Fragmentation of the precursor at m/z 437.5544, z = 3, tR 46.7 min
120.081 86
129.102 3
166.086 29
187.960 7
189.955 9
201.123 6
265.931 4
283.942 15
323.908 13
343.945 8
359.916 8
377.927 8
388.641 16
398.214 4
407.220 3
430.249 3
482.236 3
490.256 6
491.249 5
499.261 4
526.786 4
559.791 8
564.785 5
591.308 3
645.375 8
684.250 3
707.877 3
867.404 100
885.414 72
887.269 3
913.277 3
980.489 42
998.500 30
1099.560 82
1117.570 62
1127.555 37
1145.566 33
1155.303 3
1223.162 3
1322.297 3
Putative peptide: EEQRARDLFF, probability 0.99
Calculated mass: 1309.6415 Da
Share of listed intensity explained: 67%
Backbone bonds with an ion: 5 of 9
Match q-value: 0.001
Observed mass: 1309.641 Da
Residues whose order the peaks leave open: Q3-D7
Explained peaks: F immonium (120.081), y1 (166.086), y8 2+ (526.786), y9 2+ (591.308), b7-H2O (867.404), b7 (885.414), b8-H2O (980.489), b8 (998.500), a9 (1117.570), b9-H2O (1127.555), b9 (1145.566)

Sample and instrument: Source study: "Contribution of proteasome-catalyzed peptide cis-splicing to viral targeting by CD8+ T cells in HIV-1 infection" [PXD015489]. Sample species: Homo sapiens. Sample details: strain: C8166; material: T cell line cells; treatment: HIV-1 IIIB infection; extract: HLA class I-bound peptides (W6/32 immunoprecipitation). Protease: none. Spectrometer: Orbitrap Fusion Lumos.